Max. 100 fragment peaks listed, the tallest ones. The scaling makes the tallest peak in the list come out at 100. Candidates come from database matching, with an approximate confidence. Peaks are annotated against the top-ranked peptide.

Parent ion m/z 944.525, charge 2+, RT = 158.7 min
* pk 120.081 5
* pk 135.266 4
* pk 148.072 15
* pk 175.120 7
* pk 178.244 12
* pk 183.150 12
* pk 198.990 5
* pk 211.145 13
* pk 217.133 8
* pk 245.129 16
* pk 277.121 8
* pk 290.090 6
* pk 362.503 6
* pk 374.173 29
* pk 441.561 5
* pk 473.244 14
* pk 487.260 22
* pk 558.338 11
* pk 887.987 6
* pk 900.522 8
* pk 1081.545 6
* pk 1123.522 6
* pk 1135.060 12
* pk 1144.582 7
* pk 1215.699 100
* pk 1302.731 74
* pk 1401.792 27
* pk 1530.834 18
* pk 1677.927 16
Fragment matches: y_1 +R at 175.120, y_11 at 1215.699, y_12 +S at 1302.731, y_13 +V at 1401.792, y_14 +E at 1530.834, y_15 +F at 1677.927, y_16++ +P at 887.987, b_2 +LP at 211.145, b_4 +FE at 487.260, a_2 at 183.150, internal-PF-CO at 217.133, internal-PF at 245.129, internal-FE at 277.121, internal-PFE at 374.173, internal-PFEV at 473.244, immonium F at 120.081
Candidate: LPFEVSPSSTLESLIIR
Match confidence: probable
Modified residues: none; Elemental formula: C86H142N20O27; Calculated mass: 1887.0353 Da; Share of listed intensity explained: 79%; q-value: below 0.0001; Protein: NEDD8-activating enzyme E1 catalytic subunit (rfl-1, Q19360); Position in protein: 345-361; Organism: Caenorhabditis elegans; Neutral mass: 1887.035 Da

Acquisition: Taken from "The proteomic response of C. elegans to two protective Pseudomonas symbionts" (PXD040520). Sample species: Caenorhabditis elegans. The digest was prepared with trypsin. Data were collected with HCD fragmentation on Orbitrap Fusion Lumos.